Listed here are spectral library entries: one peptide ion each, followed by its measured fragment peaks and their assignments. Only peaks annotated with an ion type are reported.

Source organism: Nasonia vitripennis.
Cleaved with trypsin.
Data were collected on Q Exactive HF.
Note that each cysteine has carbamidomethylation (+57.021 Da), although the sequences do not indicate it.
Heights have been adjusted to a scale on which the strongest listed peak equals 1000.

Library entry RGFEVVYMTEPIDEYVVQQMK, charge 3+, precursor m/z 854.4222
peak 183.149 244 int. PI-CO
peak 211.143 122 int. PI
peak 213.086 33 int. TE-H2O
peak 231.097 41 int. TE
peak 245.075 35 int. DE
peak 278.152 83 y_2
peak 326.170 178 int. PID
peak 344.692 36 b_6++
peak 389.186 33 y_3-NH3
peak 406.212 95 y_3
peak 408.137 33 int. DEY
peak 426.223 32 b_7++
peak 455.212 159 int. EPID
peak 490.240 67 b_4
peak 516.256 68 y_4-H2O
peak 517.241 118 y_4-NH3
peak 533.264 73 b_9-H2O++
peak 533.758 69 b_9-NH3++
peak 534.268 236 y_4
peak 589.306 176 b_5
peak 597.781 39 b_10-H2O++
peak 618.280 77 int. PIDEY
peak 633.338 306 y_5
peak 660.382 72 a_6
peak 675.342 194 y_11++
peak 688.377 685 b_6
peak 717.347 112 int. PIDEYV
peak 731.354 93 y_12-NH3++
peak 732.407 261 y_6
peak 851.440 561 b_7
peak 895.469 233 y_7
peak 982.481 297 b_8
peak 1065.515 187 b_9-H2O
peak 1083.526 164 b_9
peak 1139.535 464 y_9
peak 1184.574 195 a_10
peak 1212.569 1000 b_10
peak 1252.620 101 y_10
peak 1331.666 38 y_11-H2O
peak 1349.675 632 y_11
Assignment confidence: confident

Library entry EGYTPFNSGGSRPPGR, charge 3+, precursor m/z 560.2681
peak 120.081 57 immonium F
peak 136.075 376 immonium Y
peak 157.108 34 y_1-H2O
peak 169.060 46 b_2-H2O
peak 175.119 120 y_1
peak 187.071 50 b_2
peak 217.133 73 int. PF-CO
peak 237.123 64 int. YT-CO
peak 245.127 13 int. PF
peak 265.117 49 int. YT
peak 322.140 25 a_3
peak 332.124 45 b_3-H2O
peak 350.135 40 b_3
peak 426.243 82 y_4
peak 433.171 89 b_4-H2O
peak 435.732 47 y_9++
peak 451.187 29 b_4
peak 492.751 172 y_10++
peak 566.285 186 y_11++
peak 605.812 29 y_12-H2O++
peak 614.811 1000 y_12++
peak 665.334 155 y_13++
peak 746.871 37 y_14++
peak 747.379 52 y_14++ iso1
peak 766.387 35 y_8-NH3
peak 775.370 45 y_15++
peak 853.425 15 y_9-NH3
Assignment confidence: confident